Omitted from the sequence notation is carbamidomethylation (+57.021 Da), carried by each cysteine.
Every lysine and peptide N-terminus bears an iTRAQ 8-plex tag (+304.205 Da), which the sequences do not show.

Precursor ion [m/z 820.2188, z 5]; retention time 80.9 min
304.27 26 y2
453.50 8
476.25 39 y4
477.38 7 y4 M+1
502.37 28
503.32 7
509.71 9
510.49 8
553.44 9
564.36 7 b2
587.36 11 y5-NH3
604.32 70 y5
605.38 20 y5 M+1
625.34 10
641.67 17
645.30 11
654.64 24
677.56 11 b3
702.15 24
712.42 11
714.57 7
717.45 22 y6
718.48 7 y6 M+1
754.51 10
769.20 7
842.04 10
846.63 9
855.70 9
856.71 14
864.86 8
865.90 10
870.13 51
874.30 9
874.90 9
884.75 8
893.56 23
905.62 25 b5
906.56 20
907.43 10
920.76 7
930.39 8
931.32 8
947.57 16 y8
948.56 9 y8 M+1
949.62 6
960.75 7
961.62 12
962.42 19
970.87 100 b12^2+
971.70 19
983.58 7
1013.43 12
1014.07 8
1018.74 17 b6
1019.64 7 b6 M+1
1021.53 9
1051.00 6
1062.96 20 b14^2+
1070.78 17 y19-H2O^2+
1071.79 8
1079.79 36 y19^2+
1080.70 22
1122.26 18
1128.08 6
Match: CVLEVISDSLSKPSPM[+15.9949]PVSPECLETLQGDER, high, 90%
PTMs: oxidation on M16
Precursor error: -1.3 ppm
Intensity explained: 45%
Cleavages seen: 11 of 30
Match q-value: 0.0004
Precursor neutral mass: 4096.058 Da

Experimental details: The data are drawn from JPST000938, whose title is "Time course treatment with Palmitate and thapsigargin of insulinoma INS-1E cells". The specimen is from Rattus rattus. Recorded for this sample: material: INS-1E insulinoma cells; strain: INS-1E. The peptides come from proteins digested with trypsin. The mass spectrometer used was LTQ Orbitrap Velos, with CID as the fragmentation method. Fragment masses are of low resolution, good to about 0.5 m/z.